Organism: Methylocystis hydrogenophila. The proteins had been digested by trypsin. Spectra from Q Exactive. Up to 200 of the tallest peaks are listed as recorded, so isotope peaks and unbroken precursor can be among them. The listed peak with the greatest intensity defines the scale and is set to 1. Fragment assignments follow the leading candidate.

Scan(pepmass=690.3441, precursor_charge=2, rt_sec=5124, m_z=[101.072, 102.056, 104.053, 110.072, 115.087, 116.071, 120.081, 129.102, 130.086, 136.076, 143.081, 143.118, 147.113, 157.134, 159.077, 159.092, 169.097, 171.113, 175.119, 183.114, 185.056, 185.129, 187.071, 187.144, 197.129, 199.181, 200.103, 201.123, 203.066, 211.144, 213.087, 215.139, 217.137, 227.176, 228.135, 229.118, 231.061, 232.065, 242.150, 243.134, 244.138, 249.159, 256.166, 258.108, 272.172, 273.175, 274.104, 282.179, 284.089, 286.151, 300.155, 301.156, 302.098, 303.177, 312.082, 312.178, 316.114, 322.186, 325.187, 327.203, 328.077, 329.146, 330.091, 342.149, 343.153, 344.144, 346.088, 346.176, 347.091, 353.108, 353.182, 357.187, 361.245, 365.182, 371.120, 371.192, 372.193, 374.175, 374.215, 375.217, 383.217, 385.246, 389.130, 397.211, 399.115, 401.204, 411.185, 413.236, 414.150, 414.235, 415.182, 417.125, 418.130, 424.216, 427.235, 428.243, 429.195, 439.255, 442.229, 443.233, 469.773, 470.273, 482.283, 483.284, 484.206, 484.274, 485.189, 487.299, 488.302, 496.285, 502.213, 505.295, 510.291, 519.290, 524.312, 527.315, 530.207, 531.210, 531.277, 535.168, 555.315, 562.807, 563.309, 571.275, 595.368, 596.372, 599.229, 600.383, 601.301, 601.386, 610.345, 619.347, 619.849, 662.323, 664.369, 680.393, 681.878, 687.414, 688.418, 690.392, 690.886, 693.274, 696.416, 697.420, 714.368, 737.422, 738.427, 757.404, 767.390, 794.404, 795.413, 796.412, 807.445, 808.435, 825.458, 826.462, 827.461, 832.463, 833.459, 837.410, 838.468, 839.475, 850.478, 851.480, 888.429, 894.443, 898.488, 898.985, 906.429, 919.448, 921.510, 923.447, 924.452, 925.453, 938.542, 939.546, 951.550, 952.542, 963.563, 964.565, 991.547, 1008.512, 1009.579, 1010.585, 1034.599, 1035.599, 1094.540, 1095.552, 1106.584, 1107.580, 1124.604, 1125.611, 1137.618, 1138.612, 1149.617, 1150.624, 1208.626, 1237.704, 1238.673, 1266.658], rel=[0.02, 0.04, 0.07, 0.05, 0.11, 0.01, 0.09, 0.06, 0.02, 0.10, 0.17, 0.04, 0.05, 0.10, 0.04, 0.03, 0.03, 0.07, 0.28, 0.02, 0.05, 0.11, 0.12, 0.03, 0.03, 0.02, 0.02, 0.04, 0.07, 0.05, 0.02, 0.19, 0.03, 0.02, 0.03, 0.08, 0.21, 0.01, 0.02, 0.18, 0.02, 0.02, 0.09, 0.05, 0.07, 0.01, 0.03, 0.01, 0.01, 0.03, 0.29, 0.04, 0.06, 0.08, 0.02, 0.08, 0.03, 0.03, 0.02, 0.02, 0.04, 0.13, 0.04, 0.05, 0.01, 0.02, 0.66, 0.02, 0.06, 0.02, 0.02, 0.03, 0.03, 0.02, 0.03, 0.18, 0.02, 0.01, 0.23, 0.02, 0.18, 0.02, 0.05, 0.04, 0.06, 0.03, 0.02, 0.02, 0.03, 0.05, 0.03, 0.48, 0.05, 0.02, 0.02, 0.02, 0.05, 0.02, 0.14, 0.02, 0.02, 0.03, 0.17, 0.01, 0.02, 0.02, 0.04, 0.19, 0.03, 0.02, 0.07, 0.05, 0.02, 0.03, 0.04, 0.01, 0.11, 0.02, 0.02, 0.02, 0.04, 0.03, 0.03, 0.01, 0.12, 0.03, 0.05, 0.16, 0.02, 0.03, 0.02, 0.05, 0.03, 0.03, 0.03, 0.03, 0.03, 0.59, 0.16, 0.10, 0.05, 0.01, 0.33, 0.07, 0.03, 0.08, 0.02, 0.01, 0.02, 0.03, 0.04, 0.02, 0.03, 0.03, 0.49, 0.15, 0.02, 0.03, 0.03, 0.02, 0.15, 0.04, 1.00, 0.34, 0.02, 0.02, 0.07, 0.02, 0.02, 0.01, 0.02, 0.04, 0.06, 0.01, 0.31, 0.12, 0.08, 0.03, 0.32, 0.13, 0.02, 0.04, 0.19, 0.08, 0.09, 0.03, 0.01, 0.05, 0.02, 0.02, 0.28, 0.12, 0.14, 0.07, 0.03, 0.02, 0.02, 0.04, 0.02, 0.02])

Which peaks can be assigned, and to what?
y1 +R 175.119
y2 +Q 303.177
y3 +A 374.215
y4 +I 487.299
y5 +L 600.383
y6 +S 687.414
y7 +Y 850.478
y8 +L 963.563
y8++ 482.283
y9 +A 1034.599
y10 +D 1149.617
b2 +DD 231.061
b3 +D 346.088
b4 +A 417.125
b5 +L 530.207
b6 +Y 693.274
y2-NH3 286.151
y3-NH3 357.187
y4-NH3 470.273
y7-H2O 832.463
b3-H2O 328.077
b4-H2O 399.115
a2 203.066
a4 389.130
a5 502.213
int AL-CO 157.134
int DA-CO 159.077
int SL-H2O 183.114
int AL 185.129
int DA 187.071
int LI-CO 199.181
int AQ 200.103
int SL 201.123
int LI 227.176
int DAL 300.155
int DDA 302.098
int SLIA 385.246
int DDAL 415.182
immonium Q 101.072
immonium Y 136.076
b2 13C 232.065
int DAL 13C 301.156
b3 13C 347.091
y3 13C 375.217
b4 13C 418.130
y4 13C 488.302
b5 13C 531.210
y5 13C 601.386
y6 13C 688.418
y7-H2O 13C 833.459
y7 13C 851.480
y8 13C 964.565
y9 13C 1035.599
y10 13C 1150.624

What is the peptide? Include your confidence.
DDDALYSLIAQR (99%)

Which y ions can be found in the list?
y1, y2, y3, y4, y5, y6, y7, y8, y9 and y10.

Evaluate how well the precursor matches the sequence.
Calculation gives m/z 690.3437, hence an error of +0.6 ppm.